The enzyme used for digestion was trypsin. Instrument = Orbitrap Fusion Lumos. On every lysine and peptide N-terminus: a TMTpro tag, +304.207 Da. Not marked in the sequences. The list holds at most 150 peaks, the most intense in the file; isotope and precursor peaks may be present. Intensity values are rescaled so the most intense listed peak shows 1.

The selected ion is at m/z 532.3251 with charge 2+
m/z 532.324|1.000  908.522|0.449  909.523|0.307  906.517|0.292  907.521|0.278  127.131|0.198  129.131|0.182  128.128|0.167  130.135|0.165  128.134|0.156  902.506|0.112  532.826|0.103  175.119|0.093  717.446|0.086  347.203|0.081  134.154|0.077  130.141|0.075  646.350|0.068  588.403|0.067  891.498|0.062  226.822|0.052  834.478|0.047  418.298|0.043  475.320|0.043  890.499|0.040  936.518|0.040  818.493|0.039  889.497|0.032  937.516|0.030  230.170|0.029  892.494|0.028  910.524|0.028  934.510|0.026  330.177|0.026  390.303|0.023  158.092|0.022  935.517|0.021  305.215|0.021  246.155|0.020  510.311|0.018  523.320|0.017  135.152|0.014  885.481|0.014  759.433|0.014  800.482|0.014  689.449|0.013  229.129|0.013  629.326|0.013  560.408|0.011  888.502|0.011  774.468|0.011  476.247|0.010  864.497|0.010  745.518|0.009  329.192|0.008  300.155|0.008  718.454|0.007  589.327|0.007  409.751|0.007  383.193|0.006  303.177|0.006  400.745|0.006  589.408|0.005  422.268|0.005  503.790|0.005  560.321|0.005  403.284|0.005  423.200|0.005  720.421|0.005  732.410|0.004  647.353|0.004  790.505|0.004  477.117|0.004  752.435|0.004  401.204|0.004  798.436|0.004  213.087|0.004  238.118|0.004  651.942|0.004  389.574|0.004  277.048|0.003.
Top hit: IGLETAR
P(correct): 95%
Lower-ranked matches: nothing close
Error: -0.1 ppm; Intensity explained: 59%; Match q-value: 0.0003; Residues whose order the peaks leave open: none
Interpreted peaks:
* 175.119 = y1
* 246.155 = y2
* 347.203 = y3
* 476.247 = y4
* 589.327 = y5
* 646.350 = y6
* 418.298 = b1
* 475.320 = b2
* 588.403 = b3
* 717.446 = b4
* 818.493 = b5
* 158.092 = y1-NH3
* 229.129 = y2-NH3
* 329.192 = y3-H2O
* 330.177 = y3-NH3
* 629.326 = y6-NH3
* 800.482 = b5-H2O
* 390.303 = a1
* 560.408 = a3
* 689.449 = a4
* 523.320 = prec-H2O(2+)
* 532.324 = prec(2+)
* 300.155 = internal GLE
* 401.204 = internal GLET
* 305.215 = whole tag
* 127.131 = reporter ion
* 128.128 = reporter ion
* 128.134 = reporter ion
* 129.131 = reporter ion
* 130.135 = reporter ion
* 130.141 = reporter ion
* 134.154 = reporter ion
* 135.152 = reporter ion
* 532.826 = prec(2+) 13C
* 589.408 = b3 13C
* 647.353 = y6 13C
* 718.454 = b4 13C